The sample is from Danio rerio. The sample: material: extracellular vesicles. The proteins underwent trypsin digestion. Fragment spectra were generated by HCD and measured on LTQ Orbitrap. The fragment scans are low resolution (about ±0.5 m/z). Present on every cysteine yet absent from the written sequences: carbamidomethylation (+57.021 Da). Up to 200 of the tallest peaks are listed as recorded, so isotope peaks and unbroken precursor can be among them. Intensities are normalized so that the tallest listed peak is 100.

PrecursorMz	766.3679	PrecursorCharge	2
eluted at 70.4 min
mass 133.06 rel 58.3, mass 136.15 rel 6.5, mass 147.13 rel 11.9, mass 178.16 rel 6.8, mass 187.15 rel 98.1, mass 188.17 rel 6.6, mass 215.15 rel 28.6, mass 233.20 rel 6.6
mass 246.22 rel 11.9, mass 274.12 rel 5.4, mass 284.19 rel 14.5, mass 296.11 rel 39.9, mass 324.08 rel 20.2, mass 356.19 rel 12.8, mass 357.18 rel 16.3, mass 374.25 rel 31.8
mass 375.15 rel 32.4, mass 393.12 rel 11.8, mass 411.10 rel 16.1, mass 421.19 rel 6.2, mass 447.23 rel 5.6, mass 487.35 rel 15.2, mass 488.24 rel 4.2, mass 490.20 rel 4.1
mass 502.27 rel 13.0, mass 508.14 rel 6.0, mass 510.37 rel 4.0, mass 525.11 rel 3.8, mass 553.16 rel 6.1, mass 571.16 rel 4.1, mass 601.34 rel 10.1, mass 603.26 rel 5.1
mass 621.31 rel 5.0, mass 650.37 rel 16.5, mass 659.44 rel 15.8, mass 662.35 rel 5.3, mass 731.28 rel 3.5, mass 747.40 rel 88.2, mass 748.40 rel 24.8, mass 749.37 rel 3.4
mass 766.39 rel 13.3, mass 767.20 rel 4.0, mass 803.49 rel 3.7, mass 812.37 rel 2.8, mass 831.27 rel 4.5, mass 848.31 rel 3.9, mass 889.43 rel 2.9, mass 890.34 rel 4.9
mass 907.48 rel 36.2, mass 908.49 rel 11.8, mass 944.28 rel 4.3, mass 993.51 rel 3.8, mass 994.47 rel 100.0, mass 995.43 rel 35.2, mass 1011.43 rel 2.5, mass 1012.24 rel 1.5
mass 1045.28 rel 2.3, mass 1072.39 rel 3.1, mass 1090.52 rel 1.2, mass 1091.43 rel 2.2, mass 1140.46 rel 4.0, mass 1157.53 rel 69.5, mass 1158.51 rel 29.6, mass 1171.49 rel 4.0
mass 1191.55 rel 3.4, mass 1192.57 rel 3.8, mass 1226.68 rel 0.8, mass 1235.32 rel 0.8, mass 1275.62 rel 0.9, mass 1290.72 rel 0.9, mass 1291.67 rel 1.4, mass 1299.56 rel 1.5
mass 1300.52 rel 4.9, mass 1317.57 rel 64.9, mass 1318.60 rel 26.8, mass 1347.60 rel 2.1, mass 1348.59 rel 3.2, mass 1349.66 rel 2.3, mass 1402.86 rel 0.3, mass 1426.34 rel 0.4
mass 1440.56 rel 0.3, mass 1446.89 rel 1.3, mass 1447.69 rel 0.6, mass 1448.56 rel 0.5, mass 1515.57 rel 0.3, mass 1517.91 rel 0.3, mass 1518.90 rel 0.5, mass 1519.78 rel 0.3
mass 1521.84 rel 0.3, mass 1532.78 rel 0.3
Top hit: TLCYSCPYIQVK
Confidence: 99%
PTMs: only the fixed ones | Calculated mass: 1530.7211 Da | Error: +0.1 ppm | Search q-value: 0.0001 | Protein: Vitellogenin 7 precursor (vtg7, A3KMS4) | Protein positions: 969-980 | Taxon: Danio rerio | Precursor neutral mass: 1530.721 Da
Labelled peaks: 136.15 imm Y, 147.13 y1, 187.15 a2, 215.15 b2, 246.22 y2, 356.19 y3-H2O, 357.18 b3-H2O or y3-NH3, 374.25 y3, 375.15 b3, 487.35 y4, 488.24 y4 13C, 510.37 a4, 650.37 y5, 659.44 y10++, 747.40 y6, 748.40 y6 13C, 889.43 y7-H2O, 890.34 y7-NH3, 907.48 y7, 908.49 y7 13C, 994.47 y8, 995.43 y8 13C, 1045.28 b8, 1157.53 y9, 1158.51 b9, 1299.56 y10-H2O, 1300.52 y10-NH3, 1317.57 y10, 1318.60 y10 13C